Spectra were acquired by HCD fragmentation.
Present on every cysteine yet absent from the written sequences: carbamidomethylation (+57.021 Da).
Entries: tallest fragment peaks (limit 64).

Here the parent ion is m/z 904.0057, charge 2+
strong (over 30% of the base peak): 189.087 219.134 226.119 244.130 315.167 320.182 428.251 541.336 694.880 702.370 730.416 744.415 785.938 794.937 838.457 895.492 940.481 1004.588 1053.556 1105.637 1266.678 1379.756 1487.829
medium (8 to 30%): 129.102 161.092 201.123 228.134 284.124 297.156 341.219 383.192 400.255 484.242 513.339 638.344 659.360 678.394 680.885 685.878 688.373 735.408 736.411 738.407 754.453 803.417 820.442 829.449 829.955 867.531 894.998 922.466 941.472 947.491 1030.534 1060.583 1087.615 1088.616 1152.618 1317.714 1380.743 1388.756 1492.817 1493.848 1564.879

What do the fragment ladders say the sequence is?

Precursor m/z 904.0057, charge 2+, neutral mass 1805.997 Da.

From a start of water plus a proton (19.018), the y ions read from the C-terminal end:
y2 219.134: +200.116 = a gap, perhaps L/I + S, or T + V
y3 320.182: +101.048 = T
y? 702.370: +382.188 = an open gap
y? 803.417: +101.047 = T
y? 940.481: +137.064 = H
y? 1053.556: +113.075 = L/I
y? 1152.618: +99.062 = V
y? 1266.678: +114.060 = N
y? 1379.756: +113.078 = L/I
Between the last y ion and the whole peptide (MH+): 427.25 = an open gap

Take a proton (1.007) as the start and read the b series from the N-terminus:
b2 244.130: +243.123 = a gap, perhaps D + K, or R + S
b3 315.167: +71.037 = A
b4 428.251: +113.084 = L/I
b5 541.336: +113.085 = L/I
b7 754.453: +213.117 = a gap, perhaps G + R, or N + V
b8 867.531: +113.078 = L/I
b9 1004.588: +137.057 = H
b10 1105.637: +101.049 = T
b12 1317.714: +212.077 = a gap, perhaps D + P
b13 1388.756: +71.042 = A
b14 1487.829: +99.073 = V
Last b -> MH+ - H2O (whole peptide): 301.16 = an open gap

Reading, N- to C-terminus: [243.123 Da]ALLNVLHT[212.077 Da]AVT[200.116 Da] (unresolved stretches are given as masses). L = Leu or Ile.

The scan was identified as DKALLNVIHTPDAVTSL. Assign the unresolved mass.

243.123 = DK (calculated 243.122)
212.077 = PD (calculated 212.080)
200.116 = SL (calculated 200.116)
Total: 1805.989 Da calculated, 1805.997 Da from the precursor.

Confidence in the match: near certain
Peak assignments: {"694.880": "b13++", "1105.637": "b10+", "744.415": "b14++", "1266.678": "y12+", "702.370": "y7+", "189.087": "int. TS", "428.251": "b4+", "794.937": "b15++", "940.481": "y9+", "1487.829": "b14+", "219.134": "y2+", "785.938": "b15-H2O++", "541.336": "b5+", "315.167": "b3+", "320.182": "y3+", "895.492": "precursor-NH3++", "1004.588": "b9+", "226.119": "b2-H2O+", "244.130": "b2+", "838.457": "b16++", "1379.756": "y13+", "1053.556": "y10+", "894.998": "precursor-H2O++", "297.156": "b3-H2O+", "1388.756": "b13+", "829.955": "b16-H2O++ isotope", "341.219": "int. LLN", "754.453": "b7+", "803.417": "y8+", "659.360": "b12++", "867.531": "b8+", "383.192": "int. PDAV", "829.449": "b16-H2O++", "735.408": "b14-H2O++", "484.242": "int. PDAVT", "1152.618": "y11+", "228.134": "int. LN", "284.124": "int. PDA", "638.344": "b6-NH3+", "1317.714": "b12+", "1088.616": "b10-NH3+", "513.339": "a5+", "685.878": "b13-H2O++", "201.123": "y2-H2O+", "738.407": "y14-NH3++", "400.255": "a4+", "1087.615": "b10-H2O+", "161.092": "int. TS-CO", "922.466": "y9-H2O+"}